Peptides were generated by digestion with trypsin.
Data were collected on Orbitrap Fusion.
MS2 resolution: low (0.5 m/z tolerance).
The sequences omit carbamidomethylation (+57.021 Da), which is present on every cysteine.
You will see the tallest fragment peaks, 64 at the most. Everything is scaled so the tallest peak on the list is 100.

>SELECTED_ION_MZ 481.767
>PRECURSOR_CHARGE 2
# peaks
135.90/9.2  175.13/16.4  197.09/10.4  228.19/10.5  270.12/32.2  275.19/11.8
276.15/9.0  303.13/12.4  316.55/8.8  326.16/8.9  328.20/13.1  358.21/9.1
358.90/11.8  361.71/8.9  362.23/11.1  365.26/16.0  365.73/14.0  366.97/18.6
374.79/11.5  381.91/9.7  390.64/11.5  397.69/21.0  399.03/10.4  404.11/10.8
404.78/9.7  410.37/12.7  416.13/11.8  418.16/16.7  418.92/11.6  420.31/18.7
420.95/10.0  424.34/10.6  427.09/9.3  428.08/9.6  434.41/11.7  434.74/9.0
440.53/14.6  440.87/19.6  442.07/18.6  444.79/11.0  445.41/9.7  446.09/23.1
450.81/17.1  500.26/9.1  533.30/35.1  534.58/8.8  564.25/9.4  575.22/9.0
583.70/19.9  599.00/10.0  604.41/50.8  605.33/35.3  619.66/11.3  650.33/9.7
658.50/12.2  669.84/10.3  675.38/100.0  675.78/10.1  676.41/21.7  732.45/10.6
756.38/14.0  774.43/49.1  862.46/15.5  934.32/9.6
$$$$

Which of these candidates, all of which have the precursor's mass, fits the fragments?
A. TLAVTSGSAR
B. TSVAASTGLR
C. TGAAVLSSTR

B fits best. Looking at matched b and y ions, we get 3 for A, 8 for B and 3 for C.

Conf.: near certain, 99%
Ions assigned: 675.38 [y7]; 604.41 [y6]; 774.43 [y8]; 533.30 [y5]; 270.12 [b3-H2O or y2-H2O]; 175.13 [y1]; 328.20 [y3-NH3]